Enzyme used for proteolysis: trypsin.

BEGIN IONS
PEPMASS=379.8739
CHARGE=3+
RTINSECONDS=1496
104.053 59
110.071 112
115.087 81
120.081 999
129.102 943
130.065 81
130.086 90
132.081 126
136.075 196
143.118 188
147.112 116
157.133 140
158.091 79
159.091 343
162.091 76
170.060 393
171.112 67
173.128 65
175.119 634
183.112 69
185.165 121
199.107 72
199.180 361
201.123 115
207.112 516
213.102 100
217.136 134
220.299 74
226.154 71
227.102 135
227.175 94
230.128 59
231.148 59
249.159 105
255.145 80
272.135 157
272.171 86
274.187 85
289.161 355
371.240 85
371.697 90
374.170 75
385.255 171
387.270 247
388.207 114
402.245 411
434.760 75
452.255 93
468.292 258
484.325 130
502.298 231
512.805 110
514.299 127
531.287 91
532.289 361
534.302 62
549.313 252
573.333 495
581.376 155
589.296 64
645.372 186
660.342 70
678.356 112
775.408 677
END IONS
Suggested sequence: SFKPEFLNR
Reliability: 0.99
Competing matches: none
PTMs: none
Molecular formula: C53H80N14O14
Neutral mass: 1136.600 Da
Peak annotations:
120.08: immonium F
158.09: y1-NH3
175.12: y1
207.11: a2
272.14: y2-NH3
289.16: y2
374.17: int PEF
388.21: y6^2
402.25: y3
452.26: y7^2
532.29: y4-NH3
549.31: y4
589.30: b5
660.34: y5-H2O
678.36: y5
775.41: y6